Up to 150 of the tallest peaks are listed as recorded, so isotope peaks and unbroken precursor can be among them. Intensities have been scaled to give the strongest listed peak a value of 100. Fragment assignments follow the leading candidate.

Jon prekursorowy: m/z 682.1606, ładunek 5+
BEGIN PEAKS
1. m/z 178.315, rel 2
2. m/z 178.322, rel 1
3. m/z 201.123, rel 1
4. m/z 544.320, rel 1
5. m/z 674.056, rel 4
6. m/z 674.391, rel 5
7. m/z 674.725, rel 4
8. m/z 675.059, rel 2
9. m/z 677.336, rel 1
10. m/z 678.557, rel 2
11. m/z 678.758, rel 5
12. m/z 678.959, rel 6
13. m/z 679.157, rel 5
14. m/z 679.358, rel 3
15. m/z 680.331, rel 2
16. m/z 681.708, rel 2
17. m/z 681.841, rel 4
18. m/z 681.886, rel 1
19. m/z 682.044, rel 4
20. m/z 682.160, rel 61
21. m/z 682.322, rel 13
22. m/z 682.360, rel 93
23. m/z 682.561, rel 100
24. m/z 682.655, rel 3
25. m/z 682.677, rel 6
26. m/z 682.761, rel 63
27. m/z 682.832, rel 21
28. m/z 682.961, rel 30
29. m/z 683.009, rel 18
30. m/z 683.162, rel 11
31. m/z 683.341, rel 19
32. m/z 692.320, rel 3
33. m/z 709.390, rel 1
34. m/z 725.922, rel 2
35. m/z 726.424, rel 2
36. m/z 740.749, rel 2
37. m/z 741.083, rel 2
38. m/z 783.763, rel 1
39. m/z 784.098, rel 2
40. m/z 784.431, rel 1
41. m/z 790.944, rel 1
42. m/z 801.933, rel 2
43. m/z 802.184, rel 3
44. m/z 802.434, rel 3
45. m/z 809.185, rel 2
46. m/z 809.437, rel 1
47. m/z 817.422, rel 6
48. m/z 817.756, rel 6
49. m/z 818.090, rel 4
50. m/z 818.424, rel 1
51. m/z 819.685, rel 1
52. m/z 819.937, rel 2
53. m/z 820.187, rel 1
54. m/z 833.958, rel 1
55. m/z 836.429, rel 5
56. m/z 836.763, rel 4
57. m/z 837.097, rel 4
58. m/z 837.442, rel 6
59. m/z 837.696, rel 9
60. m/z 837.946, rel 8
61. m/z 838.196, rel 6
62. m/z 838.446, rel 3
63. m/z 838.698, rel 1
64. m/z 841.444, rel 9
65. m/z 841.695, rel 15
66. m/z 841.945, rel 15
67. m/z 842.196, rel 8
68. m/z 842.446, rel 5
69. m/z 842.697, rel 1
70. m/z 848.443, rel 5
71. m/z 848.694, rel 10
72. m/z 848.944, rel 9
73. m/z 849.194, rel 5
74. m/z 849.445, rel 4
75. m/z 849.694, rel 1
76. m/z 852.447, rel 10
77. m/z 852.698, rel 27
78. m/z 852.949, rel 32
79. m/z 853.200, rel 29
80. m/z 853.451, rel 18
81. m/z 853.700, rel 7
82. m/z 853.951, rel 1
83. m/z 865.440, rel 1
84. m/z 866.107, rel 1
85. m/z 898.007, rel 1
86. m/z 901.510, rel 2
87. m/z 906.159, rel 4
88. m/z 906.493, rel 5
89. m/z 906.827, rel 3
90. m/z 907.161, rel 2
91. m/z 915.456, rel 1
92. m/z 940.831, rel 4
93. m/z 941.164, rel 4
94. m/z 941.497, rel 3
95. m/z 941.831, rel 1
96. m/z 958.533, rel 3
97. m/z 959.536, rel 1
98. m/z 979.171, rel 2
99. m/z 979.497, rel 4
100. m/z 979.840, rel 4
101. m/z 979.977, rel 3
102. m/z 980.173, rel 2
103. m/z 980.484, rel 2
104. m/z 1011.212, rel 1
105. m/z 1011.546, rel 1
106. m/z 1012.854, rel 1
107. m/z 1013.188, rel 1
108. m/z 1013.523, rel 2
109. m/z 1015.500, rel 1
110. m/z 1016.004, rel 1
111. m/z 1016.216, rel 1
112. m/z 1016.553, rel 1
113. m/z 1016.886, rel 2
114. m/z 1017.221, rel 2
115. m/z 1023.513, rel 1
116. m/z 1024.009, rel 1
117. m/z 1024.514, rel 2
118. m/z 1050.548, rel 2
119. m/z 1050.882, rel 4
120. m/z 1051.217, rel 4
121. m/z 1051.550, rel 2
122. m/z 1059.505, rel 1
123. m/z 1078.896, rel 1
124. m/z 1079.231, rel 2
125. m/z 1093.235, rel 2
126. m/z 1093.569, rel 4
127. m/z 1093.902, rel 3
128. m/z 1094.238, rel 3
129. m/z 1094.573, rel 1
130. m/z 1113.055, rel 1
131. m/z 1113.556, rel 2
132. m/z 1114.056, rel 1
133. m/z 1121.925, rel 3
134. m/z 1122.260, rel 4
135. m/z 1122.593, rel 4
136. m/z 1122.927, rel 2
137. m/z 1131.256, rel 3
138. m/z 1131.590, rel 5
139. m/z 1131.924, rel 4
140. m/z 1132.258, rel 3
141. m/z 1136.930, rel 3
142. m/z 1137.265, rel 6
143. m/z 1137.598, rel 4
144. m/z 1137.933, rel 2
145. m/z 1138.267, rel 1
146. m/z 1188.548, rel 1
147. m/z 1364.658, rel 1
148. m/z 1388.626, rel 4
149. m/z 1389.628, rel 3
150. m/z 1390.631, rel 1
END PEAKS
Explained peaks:
1016.216 y29 3+
901.510 z8
958.533 z9 +G
725.922 z14 2+
833.958 z16 2+ +SE
898.007 z17 2+ +K
674.056 z19 3+ +KP
740.749 z21 3+ +AE
783.763 z22 3+ +E
906.159 z26 3+
692.320 c7
1059.505 c11
1188.548 c12 +E
1388.626 c14 +AE
1113.055 c22 2+
817.422 c24 3+ +KP
836.429 c25 3+ +G
865.440 c26 3+ +S
940.831 c28 3+ +LL
979.171 c29 3+ +D
1012.854 c30 3+ +T
1050.548 c31 3+ +I
1093.235 c32 3+ +Q
959.536 z9+H
678.557 parent-H2O 5+
678.758 parent-NH3 5+
682.160 parent 5+
852.447 parent 4+
201.123 int(VT)
674.391 z19 3+ 13C
674.725 z19 3+ 13C2
675.059 z19 3+ 13C3
678.959 parent-NH3 5+ 13C
679.157 parent-NH3 5+ 13C2
679.358 parent-NH3 5+ 13C3
682.360 parent 5+ 13C
682.561 parent 5+ 13C2
682.761 parent 5+ 13C3
726.424 z14 2+ 13C
741.083 z21 3+ 13C
784.098 z22 3+ 13C
784.431 z22 3+ 13C2
817.756 c24 3+ 13C
818.090 c24 3+ 13C2
818.424 c24 3+ 13C3
836.763 c25 3+ 13C
837.097 c25 3+ 13C2
852.698 parent 4+ 13C
852.949 parent 4+ 13C2
853.200 parent 4+ 13C3
906.493 z26 3+ 13C
906.827 z26 3+ 13C2
907.161 z26 3+ 13C3
941.164 c28 3+ 13C
941.497 c28 3+ 13C2
941.831 c28 3+ 13C3
979.497 c29 3+ 13C
979.840 c29 3+ 13C2
980.173 c29 3+ 13C3
1013.188 c30 3+ 13C
1013.523 c30 3+ 13C2
1016.553 y29 3+ 13C
1016.886 y29 3+ 13C2
1017.221 y29 3+ 13C3
1050.882 c31 3+ 13C
1051.217 c31 3+ 13C2
1051.550 c31 3+ 13C3
1093.569 c32 3+ 13C
1093.902 c32 3+ 13C2
1094.238 c32 3+ 13C3
1113.556 c22 2+ 13C
1114.056 c22 2+ 13C2
1389.628 c14 13C
1390.631 c14 13C2
Rank 1: DSGTNVTAPAQEAEKPKSEVPAKPGSLLDTIQK
P(correct): 0.99
Not ruled out: none in contention
Matched intensity: 62%
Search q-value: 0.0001
Stretches of unproven order: D1-T4, N5-T7, A8-Q11, A13-E14, K15-P16, S18-E19, V20-A22, K23-P24

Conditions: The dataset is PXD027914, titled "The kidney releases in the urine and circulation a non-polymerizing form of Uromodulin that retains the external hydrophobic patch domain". Sample details: organism: Homo sapiens; method: Orbitrap Fusion Lumos, trypsin digest, EThcD. The protease here was trypsin. Fragmentation: EThcD.